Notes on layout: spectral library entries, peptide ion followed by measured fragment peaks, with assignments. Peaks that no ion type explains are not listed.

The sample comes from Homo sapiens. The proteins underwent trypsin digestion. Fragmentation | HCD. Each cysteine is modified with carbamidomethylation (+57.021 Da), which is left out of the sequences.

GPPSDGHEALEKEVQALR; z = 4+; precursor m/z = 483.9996
102.06(89) <immonium E>
110.07(189) <immonium H>
127.09(1000) <a2>
155.08(442) <b2>
157.10(88) <int PS-CO>
158.09(69) <y1-NH3>
175.12(338) <y1>
185.09(59) <int PS>
195.09(69) <int GH>
324.13(52) <int GHE>
359.24(127) <y3>
397.14(52) <int SDGH>
487.30(206) <y4>
494.20(69) <int PSDGH>
586.37(321) <y5>
623.24(56) <int PSDGHE>
711.89(45) <y12^2>
715.41(339) <y6>
740.40(53) <y13^2>
841.43(116) <y15^2>
843.51(191) <y7>
972.55(143) <y8>
1085.64(87) <y9>
1156.67(122) <y10>
1285.71(68) <y11>
Est. probability: 0.99